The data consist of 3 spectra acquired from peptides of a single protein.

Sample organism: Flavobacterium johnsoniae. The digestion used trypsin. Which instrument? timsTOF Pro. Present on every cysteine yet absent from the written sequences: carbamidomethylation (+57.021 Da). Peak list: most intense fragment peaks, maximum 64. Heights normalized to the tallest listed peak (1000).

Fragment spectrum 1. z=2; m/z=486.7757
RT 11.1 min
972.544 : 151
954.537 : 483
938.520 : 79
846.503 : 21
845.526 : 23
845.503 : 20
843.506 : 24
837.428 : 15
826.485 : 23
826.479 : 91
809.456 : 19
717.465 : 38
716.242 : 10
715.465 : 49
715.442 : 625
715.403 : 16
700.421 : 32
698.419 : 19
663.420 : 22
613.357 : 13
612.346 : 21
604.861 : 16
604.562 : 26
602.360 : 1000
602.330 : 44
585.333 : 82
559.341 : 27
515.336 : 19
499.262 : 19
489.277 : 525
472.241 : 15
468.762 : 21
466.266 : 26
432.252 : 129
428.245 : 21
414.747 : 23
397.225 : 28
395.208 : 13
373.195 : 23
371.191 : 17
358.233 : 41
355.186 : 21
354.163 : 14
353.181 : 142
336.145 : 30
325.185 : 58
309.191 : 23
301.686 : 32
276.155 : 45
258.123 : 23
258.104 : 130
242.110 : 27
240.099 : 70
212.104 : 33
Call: EQILGKER (99%)
Annotated peaks:
b2-H2O 240.10
b2 258.10
y5++ 301.69
b3-H2O 353.18
b3-NH3 354.16
y6++ 358.23
b3 371.19
y3 432.25
b4-H2O 466.27
y4 489.28
y5-NH3 585.33
y5 602.36
y6-NH3 698.42
y6 715.44
y7-NH3 826.48
y7 843.51
parent 972.54

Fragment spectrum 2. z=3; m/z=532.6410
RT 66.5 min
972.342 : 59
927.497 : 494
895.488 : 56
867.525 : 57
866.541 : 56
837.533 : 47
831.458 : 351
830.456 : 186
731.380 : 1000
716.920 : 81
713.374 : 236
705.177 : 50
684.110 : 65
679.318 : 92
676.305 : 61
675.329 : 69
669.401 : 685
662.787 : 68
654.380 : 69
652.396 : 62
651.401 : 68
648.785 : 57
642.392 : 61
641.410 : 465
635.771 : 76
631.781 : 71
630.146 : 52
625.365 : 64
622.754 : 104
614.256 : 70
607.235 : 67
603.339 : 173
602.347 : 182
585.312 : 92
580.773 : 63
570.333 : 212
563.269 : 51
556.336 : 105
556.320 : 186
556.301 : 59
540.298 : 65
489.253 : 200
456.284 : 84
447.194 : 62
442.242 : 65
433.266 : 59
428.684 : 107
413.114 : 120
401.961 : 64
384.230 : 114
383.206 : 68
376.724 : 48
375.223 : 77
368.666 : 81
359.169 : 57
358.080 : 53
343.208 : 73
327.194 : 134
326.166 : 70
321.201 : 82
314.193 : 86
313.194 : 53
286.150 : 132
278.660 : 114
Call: VSRVNLPVEIWQR (99%)
Annotated peaks:
b5++ 278.66
y2-NH3 286.15
b3 343.21
b7-NH3++ 375.22
b8++ 433.27
y3 489.25
b5 556.32
y4-NH3 585.31
y4 602.35
a6 641.41
b6-H2O 651.40
b6 669.40
y5-H2O 713.37
y5 731.38
y6 830.46
y7 927.50

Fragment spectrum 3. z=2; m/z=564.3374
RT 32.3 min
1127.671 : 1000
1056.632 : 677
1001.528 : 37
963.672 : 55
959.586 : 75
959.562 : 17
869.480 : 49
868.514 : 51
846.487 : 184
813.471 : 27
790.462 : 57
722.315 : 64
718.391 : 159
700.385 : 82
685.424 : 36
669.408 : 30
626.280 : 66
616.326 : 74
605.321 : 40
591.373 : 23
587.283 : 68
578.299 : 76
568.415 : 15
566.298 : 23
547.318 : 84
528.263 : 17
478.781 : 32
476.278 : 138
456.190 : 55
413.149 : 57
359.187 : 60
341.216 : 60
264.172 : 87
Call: APLKIEVTEK (99%)
Annotated peaks:
b3-H2O 264.17
y3-H2O 359.19
y4 476.28
y5 605.32
y6-H2O 700.39
y6 718.39
y7 846.49
y8 959.59
y9 1056.63
parent 1127.67

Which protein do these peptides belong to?
Peptidase M1 membrane alanine aminopeptidase domain-containing protein (SAMN05444388_104142, A0A1M5MDU4).

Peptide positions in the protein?
EQILGKER (517-524), VSRVNLPVEIWQR (615-627), APLKIEVTEK (687-696).

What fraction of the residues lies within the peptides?
31 of 756 amino acid residues (4%).